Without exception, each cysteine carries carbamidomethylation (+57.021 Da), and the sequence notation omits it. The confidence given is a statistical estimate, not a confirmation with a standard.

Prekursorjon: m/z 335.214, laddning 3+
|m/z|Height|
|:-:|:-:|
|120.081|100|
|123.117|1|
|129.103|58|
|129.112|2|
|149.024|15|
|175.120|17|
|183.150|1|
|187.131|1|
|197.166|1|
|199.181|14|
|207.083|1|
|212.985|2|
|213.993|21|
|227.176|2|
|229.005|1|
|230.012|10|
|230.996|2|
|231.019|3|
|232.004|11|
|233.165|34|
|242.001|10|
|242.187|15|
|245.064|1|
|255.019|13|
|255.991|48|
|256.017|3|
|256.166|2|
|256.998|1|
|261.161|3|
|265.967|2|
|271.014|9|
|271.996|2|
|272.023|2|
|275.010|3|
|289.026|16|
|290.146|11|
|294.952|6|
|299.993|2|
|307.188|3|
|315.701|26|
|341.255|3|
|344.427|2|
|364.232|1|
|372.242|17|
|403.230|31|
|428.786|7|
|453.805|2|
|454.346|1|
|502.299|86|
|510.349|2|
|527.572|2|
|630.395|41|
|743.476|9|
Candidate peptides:
  FILKVLDR | near certain
Intensity explained: 62%
Bonds covered: 7 of 7
Fragment annotation:
m/z 175.120: y1
m/z 290.146: y2
m/z 403.230: y3
m/z 502.299: y4
m/z 630.395: y5
m/z 315.701: y5++
m/z 743.476: y6
m/z 372.242: y6++
m/z 428.786: y7++
m/z 261.161: b2
m/z 307.188: y5-NH3++
m/z 233.165: a2
m/z 199.181: internal IL-CO
m/z 227.176: internal IL
m/z 242.187: internal LK
m/z 341.255: internal LKV
m/z 120.081: imm F
m/z 129.112: imm R

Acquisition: The origin of the sample is Homo sapiens. Protease for the digest: trypsin. Peptide fragmentation: HCD.